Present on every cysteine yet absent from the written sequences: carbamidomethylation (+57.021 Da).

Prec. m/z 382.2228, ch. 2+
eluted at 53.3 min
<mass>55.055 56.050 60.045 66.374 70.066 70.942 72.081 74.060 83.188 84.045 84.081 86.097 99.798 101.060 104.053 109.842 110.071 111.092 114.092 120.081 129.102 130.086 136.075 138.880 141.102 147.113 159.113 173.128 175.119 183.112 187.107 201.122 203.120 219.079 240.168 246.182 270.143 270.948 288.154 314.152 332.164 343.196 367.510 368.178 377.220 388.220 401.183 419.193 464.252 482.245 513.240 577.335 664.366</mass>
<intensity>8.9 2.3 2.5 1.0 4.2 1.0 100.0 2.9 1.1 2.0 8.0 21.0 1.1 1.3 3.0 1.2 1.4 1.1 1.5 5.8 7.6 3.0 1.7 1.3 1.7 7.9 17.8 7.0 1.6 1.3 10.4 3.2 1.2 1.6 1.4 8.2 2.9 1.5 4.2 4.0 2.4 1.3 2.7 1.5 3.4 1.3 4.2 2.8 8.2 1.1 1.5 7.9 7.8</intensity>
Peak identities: {"y1": 147.113, "y2": 246.182, "y3": 377.220, "y4": 464.252, "y5": 577.335, "y6": 664.366, "b2": 187.107, "y1-H2O": 129.102, "y1-NH3": 130.086, "a2": 159.113, "int(SL-CO)": 173.128, "int(SL-H2O)": 183.112, "int(SL)": 201.122, "int(SM)": 219.079, "int(SLS-H2O)": 270.143, "int(SLS)": 288.154, "int(LSM-H2O)": 314.152, "int(LSM)": 332.164, "int(SLSM)": 419.193, "S immonium": 60.045, "V immonium": 72.081, "K-NH3 immonium": 84.081, "L/I immonium": 86.097, "M immonium": 104.053}
Peptide call: VSLSMVK
Probability: 0.99
Mods: none
Molecular formula: C33H62N8O10S
Share of listed intensity explained: 80%
Bond coverage: 6 of 6
Measured neutral mass: 762.431 Da

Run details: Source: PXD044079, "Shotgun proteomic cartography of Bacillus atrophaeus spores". Taxon: Bacillus atrophaeus ATCC 9372. The sample: strain: ATCC 9372; material: spores; extract: SDS-PAGE single band, trypsin digest. Protease for the digest: trypsin. Instrument: Q Exactive HF.